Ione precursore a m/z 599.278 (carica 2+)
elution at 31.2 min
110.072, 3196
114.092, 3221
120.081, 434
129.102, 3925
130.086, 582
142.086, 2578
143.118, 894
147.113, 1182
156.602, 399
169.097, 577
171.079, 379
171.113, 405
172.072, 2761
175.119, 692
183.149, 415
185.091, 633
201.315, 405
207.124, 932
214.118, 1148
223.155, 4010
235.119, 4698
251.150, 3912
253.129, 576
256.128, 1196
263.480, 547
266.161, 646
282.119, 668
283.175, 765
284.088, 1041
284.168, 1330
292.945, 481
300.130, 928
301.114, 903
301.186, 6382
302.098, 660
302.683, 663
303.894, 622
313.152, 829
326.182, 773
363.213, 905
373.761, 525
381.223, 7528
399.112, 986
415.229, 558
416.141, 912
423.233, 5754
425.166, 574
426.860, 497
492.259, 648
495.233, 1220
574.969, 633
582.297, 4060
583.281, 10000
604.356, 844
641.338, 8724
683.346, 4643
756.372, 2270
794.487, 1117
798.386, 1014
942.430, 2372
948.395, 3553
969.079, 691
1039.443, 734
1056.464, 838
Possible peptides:
1. (ac)-VNGEDPYPHK | 99%
Modified residues: acetylation on the N-terminus
Formula: C53H76N14O18
Calculated monoisotopic mass: 1196.5462 Da
Cleavages seen: 8 of 9
Source protein: Lysine--tRNA ligase (KARS1, Q15046)
Location: 89-98
Stretches of unproven order: P6-Y7
Explained peaks: 147.113 [y1], 284.168 [y2], 381.223 [y3], 641.338 [y5], 756.372 [y6], 942.430 [y8], 1056.464 [y9], 142.086 [b1], 256.128 [b2], 313.152 [b3], 129.102 [y1-H2O], 130.086 [y1-NH3], 266.161 [y2-H2O], 363.213 [y3-H2O], 1039.443 [y9-NH3], 425.166 [b4-NH3], 114.092 [a1], 284.088 [int. GED-H2O], 301.114 [int. NGE], 302.098 [int. GED], 416.141 [int. NGED], 495.233 [int. PYPH], 110.072 [imm. H]

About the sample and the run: The biological material was derived from Homo sapiens. The peptides result from digestion with trypsin. Fragmentation was carried out by HCD.